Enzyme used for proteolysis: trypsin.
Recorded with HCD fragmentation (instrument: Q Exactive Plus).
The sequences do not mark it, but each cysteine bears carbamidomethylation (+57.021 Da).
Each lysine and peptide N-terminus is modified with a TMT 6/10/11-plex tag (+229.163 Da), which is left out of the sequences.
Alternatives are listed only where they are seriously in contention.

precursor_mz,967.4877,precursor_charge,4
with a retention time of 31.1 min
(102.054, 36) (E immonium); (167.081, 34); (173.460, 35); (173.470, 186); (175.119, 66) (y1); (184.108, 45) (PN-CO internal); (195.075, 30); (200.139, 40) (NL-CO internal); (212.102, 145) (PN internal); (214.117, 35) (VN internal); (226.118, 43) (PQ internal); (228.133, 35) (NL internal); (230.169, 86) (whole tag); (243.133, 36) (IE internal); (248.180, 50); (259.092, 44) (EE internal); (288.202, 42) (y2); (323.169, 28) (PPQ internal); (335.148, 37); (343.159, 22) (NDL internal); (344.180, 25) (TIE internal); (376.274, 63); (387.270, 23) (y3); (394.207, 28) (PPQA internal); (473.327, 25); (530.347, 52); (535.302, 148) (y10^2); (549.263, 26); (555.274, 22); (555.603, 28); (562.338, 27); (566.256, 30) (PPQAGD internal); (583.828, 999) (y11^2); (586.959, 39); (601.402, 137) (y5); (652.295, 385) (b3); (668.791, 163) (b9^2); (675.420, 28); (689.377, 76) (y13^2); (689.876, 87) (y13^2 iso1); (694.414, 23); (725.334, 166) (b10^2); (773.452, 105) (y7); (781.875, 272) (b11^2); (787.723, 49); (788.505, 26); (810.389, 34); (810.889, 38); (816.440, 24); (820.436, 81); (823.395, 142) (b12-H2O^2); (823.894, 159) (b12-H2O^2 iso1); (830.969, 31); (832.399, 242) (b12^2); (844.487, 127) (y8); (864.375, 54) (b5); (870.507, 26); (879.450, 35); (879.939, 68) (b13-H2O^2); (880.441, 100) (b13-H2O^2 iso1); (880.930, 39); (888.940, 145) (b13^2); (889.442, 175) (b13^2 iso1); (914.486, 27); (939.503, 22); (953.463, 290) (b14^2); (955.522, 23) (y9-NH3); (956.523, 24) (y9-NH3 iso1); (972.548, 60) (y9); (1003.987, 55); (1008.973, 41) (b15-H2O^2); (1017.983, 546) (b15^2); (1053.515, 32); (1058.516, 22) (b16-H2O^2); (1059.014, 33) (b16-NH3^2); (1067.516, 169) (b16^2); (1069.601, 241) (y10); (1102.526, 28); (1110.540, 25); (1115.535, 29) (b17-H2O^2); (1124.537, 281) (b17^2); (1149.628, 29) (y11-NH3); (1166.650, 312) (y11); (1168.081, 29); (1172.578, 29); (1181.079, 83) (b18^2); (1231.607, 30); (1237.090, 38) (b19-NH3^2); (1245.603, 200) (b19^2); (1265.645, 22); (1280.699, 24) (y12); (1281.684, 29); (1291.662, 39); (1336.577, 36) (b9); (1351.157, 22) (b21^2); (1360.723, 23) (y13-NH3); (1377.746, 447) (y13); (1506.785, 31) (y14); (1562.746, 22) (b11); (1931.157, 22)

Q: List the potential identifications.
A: FCDPDRSNDLITIEEVNLEPNPPQAGDTLVIR
Reliability: 0.99
Runners-up: none close

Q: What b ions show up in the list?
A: b3, b5, b9, b10, b11, b12, b13, b14, b15, b16, b17, b18, b19 and b21.

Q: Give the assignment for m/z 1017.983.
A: The signal at m/z 1017.983 is annotated b15^2: the first 15 residues (FCDPDRSNDLITIEE), charge 2+.

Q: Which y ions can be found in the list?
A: y1, y2, y3, y5, y7, y8, y9, y10, y11, y12, y13 and y14.